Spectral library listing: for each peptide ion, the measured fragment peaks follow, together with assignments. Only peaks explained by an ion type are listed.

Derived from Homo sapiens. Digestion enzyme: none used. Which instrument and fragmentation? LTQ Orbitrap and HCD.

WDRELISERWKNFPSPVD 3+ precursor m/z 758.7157
120.080, Intensität 63 (imm(F))
159.091, Intensität 47 (imm(W))
233.113, Intensität 16 (y2)
330.164, Intensität 87 (y3)
593.303, Intensität 17 (b9(2+))
700.345, Intensität 15 (b5)
750.392, Intensität 20 (b11(2+))
798.901, Intensität 16 (b12-17(2+))
807.414, Intensität 33 (b12(2+))
813.427, Intensität 19 (b6)
880.945, Intensität 43 (b13(2+))
929.474, Intensität 24 (b14(2+))
929.973, Intensität 33 (b14(2+) 13C)
963.981, Intensität 100 (b15-18(2+))
972.986, Intensität 65 (b15(2+))
Assignment confidence: very high